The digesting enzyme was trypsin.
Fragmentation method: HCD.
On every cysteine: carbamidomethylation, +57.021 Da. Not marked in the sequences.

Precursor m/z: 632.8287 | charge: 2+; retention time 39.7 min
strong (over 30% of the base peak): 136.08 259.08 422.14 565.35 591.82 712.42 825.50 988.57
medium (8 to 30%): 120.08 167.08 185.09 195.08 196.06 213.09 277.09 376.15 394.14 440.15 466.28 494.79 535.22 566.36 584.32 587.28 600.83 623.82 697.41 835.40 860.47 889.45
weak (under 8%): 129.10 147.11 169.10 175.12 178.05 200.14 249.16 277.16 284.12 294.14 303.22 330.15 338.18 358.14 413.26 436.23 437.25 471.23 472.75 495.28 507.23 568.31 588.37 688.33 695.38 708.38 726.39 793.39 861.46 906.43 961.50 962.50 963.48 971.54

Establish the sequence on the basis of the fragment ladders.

Precursor at m/z 632.8287 and 2+, hence neutral mass 1263.643 Da.

y-ion series, C-terminus onward, starting at 19.018 (water plus a proton):
y1 147.11: +128.09 = K
y2 303.22: +156.11 = R
y3 466.28: +163.06 = Y
y4 565.35: +99.07 = V
y5 712.42: +147.07 = F
y6 825.50: +113.08 = L/I
y7 988.57: +163.07 = Y
From: last y ion; to: whole peptide (MH+); difference: 276.08 = tentatively E + M(+15.99), order unknown

Starting from a proton (1.007), the b series reads from the N-terminus:
b2 277.09: +276.08 = tentatively E + M(+15.99), order unknown
b3 440.15: +163.06 = Y

Partial sequence: [276.08]YLFVYRK. I and L are not distinguished.

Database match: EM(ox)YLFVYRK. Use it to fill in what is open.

276.08: EM(ox), 276.078 by calculation
Total: 1263.632 Da calculated, 1263.643 Da from the precursor.

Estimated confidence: very strong
Annotated peaks: imm(F) (120.08), y(1)-H2O (129.10), imm(Y) (136.08), y(1) (147.11), b(2)-CH4SO (213.09), int(YL-CO) (249.16), b(2)-H2O (259.08), b(2) (277.09), int(YL) (277.16), y(2) (303.22), b(3)-CH4SO (376.15), y(6)^2 (413.26), b(3)-H2O (422.14), b(3) (440.15), y(3) (466.28), y(7)^2 (494.79), b(4)-H2O (535.22), y(4) (565.35), y(8)^2 (568.31), precursor-CH4SO^2 (600.83), precursor-H2O^2 (623.82), y(5)-NH3 (695.38), y(5) (712.42), y(6) (825.50), y(7)-NH3 (971.54), y(7) (988.57)